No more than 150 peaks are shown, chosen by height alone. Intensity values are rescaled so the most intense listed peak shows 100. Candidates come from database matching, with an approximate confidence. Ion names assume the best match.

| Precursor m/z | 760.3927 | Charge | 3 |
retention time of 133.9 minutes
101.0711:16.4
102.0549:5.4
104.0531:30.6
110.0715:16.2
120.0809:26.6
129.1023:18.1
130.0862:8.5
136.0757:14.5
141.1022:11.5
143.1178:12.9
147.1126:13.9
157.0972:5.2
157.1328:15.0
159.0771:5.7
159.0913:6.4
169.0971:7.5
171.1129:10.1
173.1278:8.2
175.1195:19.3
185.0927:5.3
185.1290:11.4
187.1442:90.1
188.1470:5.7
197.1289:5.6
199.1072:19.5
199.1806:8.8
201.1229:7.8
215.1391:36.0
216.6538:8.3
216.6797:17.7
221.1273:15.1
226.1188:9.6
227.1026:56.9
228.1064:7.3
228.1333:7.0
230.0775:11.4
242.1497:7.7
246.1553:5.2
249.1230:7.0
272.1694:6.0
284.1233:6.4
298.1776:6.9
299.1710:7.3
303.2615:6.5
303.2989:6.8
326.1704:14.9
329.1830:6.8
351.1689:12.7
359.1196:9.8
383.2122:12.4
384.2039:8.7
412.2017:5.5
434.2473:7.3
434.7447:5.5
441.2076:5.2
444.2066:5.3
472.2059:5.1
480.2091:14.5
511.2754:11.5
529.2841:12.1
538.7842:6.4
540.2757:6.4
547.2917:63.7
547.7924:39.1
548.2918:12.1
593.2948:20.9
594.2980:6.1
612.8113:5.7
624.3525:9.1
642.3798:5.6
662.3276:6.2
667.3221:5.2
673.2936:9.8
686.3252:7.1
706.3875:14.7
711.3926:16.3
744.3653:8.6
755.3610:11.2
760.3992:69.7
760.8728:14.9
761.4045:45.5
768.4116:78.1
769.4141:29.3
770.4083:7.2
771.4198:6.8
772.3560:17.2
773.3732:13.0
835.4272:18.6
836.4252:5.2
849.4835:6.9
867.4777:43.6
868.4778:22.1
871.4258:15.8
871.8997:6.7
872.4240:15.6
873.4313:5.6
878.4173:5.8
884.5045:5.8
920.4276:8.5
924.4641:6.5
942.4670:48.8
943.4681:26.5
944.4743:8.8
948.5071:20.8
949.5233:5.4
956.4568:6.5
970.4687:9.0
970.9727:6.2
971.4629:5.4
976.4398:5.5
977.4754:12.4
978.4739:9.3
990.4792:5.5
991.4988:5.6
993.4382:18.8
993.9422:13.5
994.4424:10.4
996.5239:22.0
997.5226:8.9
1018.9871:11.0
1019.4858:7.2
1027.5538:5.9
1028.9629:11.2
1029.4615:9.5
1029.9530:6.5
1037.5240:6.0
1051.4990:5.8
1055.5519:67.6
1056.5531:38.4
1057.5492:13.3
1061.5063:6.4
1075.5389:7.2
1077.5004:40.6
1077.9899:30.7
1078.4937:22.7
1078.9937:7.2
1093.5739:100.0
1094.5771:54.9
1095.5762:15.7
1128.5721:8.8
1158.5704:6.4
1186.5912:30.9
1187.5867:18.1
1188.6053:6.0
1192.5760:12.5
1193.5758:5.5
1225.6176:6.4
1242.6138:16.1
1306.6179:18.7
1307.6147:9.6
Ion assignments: 175.1195 [y1], 246.1553 [y2], 383.2122 [y3], 511.2754 [y4], 624.3525 [y5], 711.3926 [y6], 768.4116 [y7], 867.4777 [y8], 434.2473 [y8^2], 996.5239 [y9], 1093.5739 [y10], 547.2917 [y10^2], 612.8113 [y11^2], 249.1230 [b2], 673.2936 [b6], 772.3560 [b7], 871.4258 [b8], 942.4670 [b9], 1055.5519 [b10], 1186.5912 [b11], 538.7842 [y10-NH3^2], 924.4641 [b9-H2O], 221.1273 [a2], 744.3653 [a7], 1027.5538 [a10], 129.1023 [VG-CO internal], 143.1178 [VA-CO internal], 157.0972 [VG internal], 157.1328 [AL-CO internal], 159.0771 [TG internal], 171.1129 [VA internal], 173.1278 [SL-CO internal], 185.1290 [AL internal], 199.1072 [PE-CO internal], 201.1229 [SL internal], 227.1026 [PE internal], 242.1497 [LQ internal], 326.1704 [PEV internal], 101.0711 [immonium Q], 102.0549 [immonium E], 104.0531 [immonium M], 110.0715 [immonium H], 120.0809 [immonium F], 228.1064 [PE internal M+1], 434.7447 [y8^2 M+1], 547.7924 [y10^2 M+1], 548.2918 [y10^2 M+2], 769.4141 [y7 M+1], 868.4778 [y8 M+1], 872.4240 [b8 M+1], 873.4313 [b8 M+2], 943.4681 [b9 M+1], 944.4743 [b9 M+2], 997.5226 [y9 M+1], 1056.5531 [b10 M+1], 1057.5492 [b10 M+2], 1094.5771 [y10 M+1], 1095.5762 [y10 M+2], 1187.5867 [b11 M+1]
Putative IDs:
#1 TFTGEHVVALMPEVGSLQHAR [high, 99%]
Calculated mass: 2278.1528 Da
Mass error: +1.5 ppm
Intensity explained: 53%
Bonds covered: 16 of 20
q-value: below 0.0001
Protein: Ganglioside-induced differentiation-associated protein 1-like 1 (GDAP1L1, Q96MZ0)
Protein's organism: Homo sapiens
Observed mass: 2278.156 Da
Residues the ladder does not order: T1-F2, T3-H6
Probably mixed in: TLNDELEIIEGM(ox)K (2+), giving 147.1126 [y1], 215.1391 [b2], 329.1830 [b3], 351.1689 [y3], 444.2066 [b4], 480.2091 [y4], 593.2948 [y5], 835.4272 [y7], 948.5071 [y8], 1192.5760 [y10], 1306.6179 [y11]

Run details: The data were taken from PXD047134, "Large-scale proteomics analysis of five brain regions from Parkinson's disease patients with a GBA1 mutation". The sample was obtained from Homo sapiens. The sample: material: brain tissue; clinical group: control. For digestion, trypsin was used. For these measurements the instrument was Q Exactive HF and fragmentation was done by HCD.